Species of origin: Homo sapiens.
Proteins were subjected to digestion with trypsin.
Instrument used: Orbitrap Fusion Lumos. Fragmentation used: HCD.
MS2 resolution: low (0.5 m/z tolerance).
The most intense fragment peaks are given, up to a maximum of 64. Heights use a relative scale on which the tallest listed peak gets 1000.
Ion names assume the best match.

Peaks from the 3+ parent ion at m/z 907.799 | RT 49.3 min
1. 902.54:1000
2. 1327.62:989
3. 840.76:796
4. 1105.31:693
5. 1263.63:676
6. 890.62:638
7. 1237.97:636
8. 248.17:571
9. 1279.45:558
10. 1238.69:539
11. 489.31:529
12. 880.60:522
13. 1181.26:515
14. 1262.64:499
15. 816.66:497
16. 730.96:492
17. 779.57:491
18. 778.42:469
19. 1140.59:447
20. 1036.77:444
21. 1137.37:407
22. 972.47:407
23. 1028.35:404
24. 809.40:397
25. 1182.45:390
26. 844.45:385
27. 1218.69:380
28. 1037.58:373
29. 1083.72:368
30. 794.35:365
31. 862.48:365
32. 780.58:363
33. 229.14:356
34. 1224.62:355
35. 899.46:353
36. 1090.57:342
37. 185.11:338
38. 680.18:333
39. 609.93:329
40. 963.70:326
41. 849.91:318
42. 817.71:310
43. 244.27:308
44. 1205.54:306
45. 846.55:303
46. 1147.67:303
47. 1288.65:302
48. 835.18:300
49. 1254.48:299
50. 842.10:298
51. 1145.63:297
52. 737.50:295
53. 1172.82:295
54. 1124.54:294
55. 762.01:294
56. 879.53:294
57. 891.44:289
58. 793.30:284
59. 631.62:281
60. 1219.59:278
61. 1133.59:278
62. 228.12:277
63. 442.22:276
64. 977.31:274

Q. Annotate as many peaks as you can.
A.
  248.17 y2+
  1218.69 y11+
  816.66 y15++
  972.47 y18++
  1036.77 y19++
  1105.31 y20++
  737.50 y20+++
  1140.59 y21++
  1205.54 y22++
  846.55 y23+++
  185.11 b2+
  442.22 b4+
  778.42 b7+
  977.31 b9+
  489.31 b9++
  1090.57 b10+
  1262.64 b12+
  631.62 b12++
  1145.63 b21++
  1181.26 b22++
  1237.97 b23++
  1147.67 y10+ or b11+
  1219.59 y11+ isotope

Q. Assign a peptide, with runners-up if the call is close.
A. ALQEAHQQALGDLQAEEDRVSALTK (99%)

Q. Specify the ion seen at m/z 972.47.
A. The m/z 972.47 peak is y18++, meaning the last 18 residues (QALGDLQAEEDRVSALTK), charge 2+.

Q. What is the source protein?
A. Myosin-7B (MYH7B, A7E2Y1), residues 1047 to 1071.

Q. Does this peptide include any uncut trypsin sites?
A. 1, after R19.